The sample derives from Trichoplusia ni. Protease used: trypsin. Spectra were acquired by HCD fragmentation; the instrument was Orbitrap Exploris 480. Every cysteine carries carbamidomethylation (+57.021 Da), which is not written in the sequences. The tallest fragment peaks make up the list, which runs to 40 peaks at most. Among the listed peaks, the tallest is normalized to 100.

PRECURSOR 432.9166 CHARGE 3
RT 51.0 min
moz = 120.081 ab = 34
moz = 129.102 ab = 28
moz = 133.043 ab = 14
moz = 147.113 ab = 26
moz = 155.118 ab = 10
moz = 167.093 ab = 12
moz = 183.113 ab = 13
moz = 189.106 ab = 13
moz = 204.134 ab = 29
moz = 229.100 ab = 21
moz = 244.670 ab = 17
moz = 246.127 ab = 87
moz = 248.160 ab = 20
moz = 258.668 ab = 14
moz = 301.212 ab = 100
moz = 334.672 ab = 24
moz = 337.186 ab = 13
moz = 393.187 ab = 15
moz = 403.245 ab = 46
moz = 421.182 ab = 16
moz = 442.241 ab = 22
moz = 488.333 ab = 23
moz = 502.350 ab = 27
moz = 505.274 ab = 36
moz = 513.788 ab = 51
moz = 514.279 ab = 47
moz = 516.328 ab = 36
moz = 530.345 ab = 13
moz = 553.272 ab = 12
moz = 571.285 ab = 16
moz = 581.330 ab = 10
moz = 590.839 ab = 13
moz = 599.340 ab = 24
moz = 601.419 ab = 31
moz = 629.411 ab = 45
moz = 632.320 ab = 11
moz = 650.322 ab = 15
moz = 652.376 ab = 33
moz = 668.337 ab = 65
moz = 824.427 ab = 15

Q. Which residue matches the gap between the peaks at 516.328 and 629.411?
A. A difference of 113.083 is observed; it matches leucine or isoleucine (L/I), residue mass 113.084.

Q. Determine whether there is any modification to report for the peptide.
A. No, there is none to report.

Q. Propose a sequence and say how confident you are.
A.
1. VFRLLPEGHTK	very likely

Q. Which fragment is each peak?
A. 147.113 -> y1, 248.160 -> y2, 442.241 -> y4, 571.285 -> y5, 668.337 -> y6, 334.672 -> y6^2, 599.340 -> y10^2, 403.245 -> b3, 516.328 -> b4, 258.668 -> b4^2, 629.411 -> b5, 129.102 -> y1-H2O, 553.272 -> y5-H2O, 650.322 -> y6-H2O, 488.333 -> a4, 601.419 -> a5, 421.182 -> int PEGH, 530.345 -> int FRLL, 120.081 -> imm(F)

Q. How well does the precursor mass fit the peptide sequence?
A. The theoretical value, m/z 432.9189, yields a relative error of -5.4 ppm.

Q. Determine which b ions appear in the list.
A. b3, b4 and b5.

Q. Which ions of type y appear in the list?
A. y1, y2, y4, y5, y6 and y10.